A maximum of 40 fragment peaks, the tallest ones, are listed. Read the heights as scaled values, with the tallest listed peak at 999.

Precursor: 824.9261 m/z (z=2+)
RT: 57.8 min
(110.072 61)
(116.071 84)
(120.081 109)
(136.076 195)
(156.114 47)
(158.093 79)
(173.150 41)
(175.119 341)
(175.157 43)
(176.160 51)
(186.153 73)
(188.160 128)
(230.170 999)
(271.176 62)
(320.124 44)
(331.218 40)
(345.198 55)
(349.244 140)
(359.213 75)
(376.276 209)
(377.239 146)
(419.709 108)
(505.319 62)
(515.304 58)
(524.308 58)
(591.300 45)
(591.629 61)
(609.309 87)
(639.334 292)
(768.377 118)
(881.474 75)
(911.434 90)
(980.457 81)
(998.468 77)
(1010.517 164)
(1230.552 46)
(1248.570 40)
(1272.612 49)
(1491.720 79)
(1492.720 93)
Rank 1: (tmt)-FFDEE(me)SYSLLR - 0.90
Elemental formula: C74[13C]4H114N15[15N]O23
Monoisotopic mass: 1647.8347 Da
Precursor error: +1.8 ppm
Explained intensity: 67%
Backbone bonds with an ion: 8 of 10
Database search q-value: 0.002
Protein match: Translocon-associated protein subunit delta (Ssr4, Q62186)
Taxon: Mus musculus
Annotation: imm(F) (120.081), imm(Y) (136.076), y1-NH3 (158.093), y1 (175.119), intact tag (230.170), y2-NH3 (271.176), a1 (349.244), b1 (377.239), b2 (524.308), b3 (639.334), b4 (768.377), y7 (881.474), b5 (911.434), b6-H2O (980.457), b6 (998.468), y8 (1010.517), b8-H2O (1230.552), b8 (1248.570), y10 (1272.612)

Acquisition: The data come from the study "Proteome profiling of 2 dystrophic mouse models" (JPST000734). organism=Mus musculus. The sample: strain: C57BL/6 background; material: tibialis anterior muscle; health: mixed: healthy and Duchenne muscular dystrophy models; time: 16 weeks of age; multiplexed genotypes: wild type, mdx, mdx52 (3 mice each); fraction: IEF fraction 35. Proteins were cut into peptides with trypsin. The spectra come from Q Exactive, and fragmentation was by HCD.